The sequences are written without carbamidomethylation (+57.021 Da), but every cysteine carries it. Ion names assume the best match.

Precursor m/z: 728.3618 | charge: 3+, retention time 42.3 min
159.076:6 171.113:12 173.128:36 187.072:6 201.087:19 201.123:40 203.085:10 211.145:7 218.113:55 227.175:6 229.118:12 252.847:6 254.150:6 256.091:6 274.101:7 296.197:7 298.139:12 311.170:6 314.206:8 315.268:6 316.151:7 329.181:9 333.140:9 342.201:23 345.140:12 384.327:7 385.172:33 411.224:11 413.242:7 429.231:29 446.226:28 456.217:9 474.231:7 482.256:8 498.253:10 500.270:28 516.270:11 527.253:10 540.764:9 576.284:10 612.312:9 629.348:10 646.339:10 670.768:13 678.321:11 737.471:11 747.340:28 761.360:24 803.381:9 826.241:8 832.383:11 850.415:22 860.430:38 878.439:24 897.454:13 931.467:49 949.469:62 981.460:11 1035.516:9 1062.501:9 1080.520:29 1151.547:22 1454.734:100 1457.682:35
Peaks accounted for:
y2 +AQ: 218.113
y3 +D: 333.140
y4 +L: 446.226
y6 +SL: 646.339
b2 +VA: 171.113
b4 +GT: 329.181
b6 +WY: 678.321
b8 +SL: 878.439
b9 +A: 949.469
b10 +M: 1080.520
b11 +A: 1151.547
y2-NH3: 201.087
b4-H2O: 311.170
b7-H2O: 747.340
b8-H2O: 860.430
b9-H2O: 931.467
b10-H2O: 1062.501
internal-ASD-H2O: 256.091
internal-ASD: 274.101
internal-ISL-H2O: 296.197
internal-SDI-H2O: 298.139
internal-ISL: 314.206
internal-SDI: 316.151
internal-LLD: 342.201
internal-AASD: 345.140
internal-DISL: 429.231
Call: VAGTWYSLAMAASDISLLDAQ
Posterior probability: 0.99
Modifications: none
Bond coverage: 11 of 20
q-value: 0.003
Organism: Bos taurus
Precursor neutral mass: 2182.064 Da
Termini: one end was not made by the enzyme
Residues the ladder does not order: V1-A2, G3-T4, W5-Y6, S7-L8, A12-I15, S16-L17, A20-Q21

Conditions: Sample source (organism): Homo sapiens. Cleaved with trypsin. Instrument: Q Exactive; fragmentation: HCD.